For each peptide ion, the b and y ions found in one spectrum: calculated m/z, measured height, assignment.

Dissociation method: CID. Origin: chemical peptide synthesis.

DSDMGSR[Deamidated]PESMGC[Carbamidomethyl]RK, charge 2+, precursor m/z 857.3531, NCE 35
BEGIN PEAKS
318.09  6 b3
434.19  1 y7²⁺
449.13  2 b4
482.72  7 y8²⁺
506.16  4 b5
520.27  7 y4
561.26  2 y9²⁺
593.19  15 b6
604.78  3 y10²⁺
633.29  10 y11²⁺
651.31  2 y5
698.81  47 y12²⁺
706.25  2 b13²⁺
738.34  24 y6
750.27  8 b7
756.32  6 y13²⁺
784.30  3 b14²⁺
799.84  52 y14²⁺
867.38  2 y7
964.43  100 y8
976.37  3 b9
1063.40  1 b10
1121.52  4 y9
1194.44  2 b11
1208.55  1 y10
1265.57  3 y11
END PEAKS

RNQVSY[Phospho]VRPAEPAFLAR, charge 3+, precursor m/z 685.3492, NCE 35
BEGIN PEAKS
246.16  1 y2
253.66  3 y4²⁺
271.15  8 b2
337.70  2 y6²⁺
359.24  3 y3
399.21  9 b3
414.67  2 b6²⁺
486.27  4 y9²⁺
498.28  11 b4
506.31  4 y4
542.26  58 b8²⁺
564.32  9 y10²⁺
577.35  3 y5
585.31  9 b5
590.78  3 b9²⁺
613.85  8 y11²⁺
626.30  10 b10²⁺
674.40  100 y6
690.82  6 b11²⁺
735.37  7 y12²⁺
739.35  4 b12²⁺
774.87  24 b13²⁺
778.88  19 y13²⁺
803.44  6 y7
828.34  31 b6
848.40  38 b14²⁺
874.48  4 y8
892.45  9 y15²⁺
904.95  34 b15²⁺
927.41  11 b7
940.46  42 b16²⁺
949.47  22 y16²⁺
971.53  60 y9
1083.51  1 b8
1127.63  1 y10
1380.64  1 b11
END PEAKS

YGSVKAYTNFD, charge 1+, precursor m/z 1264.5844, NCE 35
BEGIN PEAKS
407.19  5 b4
535.29  13 b5
606.32  27 b6
659.27  2 y5
730.30  3 y6
769.39  53 b7
858.40  41 y7
870.44  38 b8
957.47  8 y8
984.48  48 b9
1044.50  15 y9
1101.52  4 y10
1131.55  100 b10
END PEAKS